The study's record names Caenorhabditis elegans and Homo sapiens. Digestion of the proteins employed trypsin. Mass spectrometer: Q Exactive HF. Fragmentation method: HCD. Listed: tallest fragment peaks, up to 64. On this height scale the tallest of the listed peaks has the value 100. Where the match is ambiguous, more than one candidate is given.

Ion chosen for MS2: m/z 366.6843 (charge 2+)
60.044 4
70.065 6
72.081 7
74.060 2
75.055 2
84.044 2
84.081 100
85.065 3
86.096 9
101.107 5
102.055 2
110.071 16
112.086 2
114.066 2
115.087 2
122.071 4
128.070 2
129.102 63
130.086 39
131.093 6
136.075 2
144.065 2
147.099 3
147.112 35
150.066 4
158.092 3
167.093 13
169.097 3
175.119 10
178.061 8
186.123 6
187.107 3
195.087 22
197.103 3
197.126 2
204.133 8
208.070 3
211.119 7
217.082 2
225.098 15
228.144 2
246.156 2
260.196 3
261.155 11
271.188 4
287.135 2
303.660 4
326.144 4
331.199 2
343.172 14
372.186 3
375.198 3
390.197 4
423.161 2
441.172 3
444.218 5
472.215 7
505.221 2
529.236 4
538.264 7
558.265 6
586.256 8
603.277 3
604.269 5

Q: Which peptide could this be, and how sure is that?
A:
* ARDEGGK (prob. 0.98)

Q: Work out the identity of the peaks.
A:
84.044 → Imm-E-H2O
84.081 → Imm-K-NH3
101.107 → Imm-K
102.055 → Imm-E
112.086 → Imm-R-NH3
129.102 → y1-H2O
130.086 → y1-NH3
147.112 → y1
186.123 → y2-H2O
187.107 → y2-NH3
204.133 → y2
211.119 → b2-NH3
228.144 → b2
261.155 → y3
326.144 → b3-NH3
343.172 → b3
372.186 → y4-H2O
390.197 → y4
444.218 → a4
472.215 → b4
505.221 → y5
529.236 → b5
558.265 → a6
586.256 → b6

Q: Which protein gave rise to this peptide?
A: ADP/ATP translocase 2 (SLC25A5, P05141, Homo sapiens), residues 262 to 268.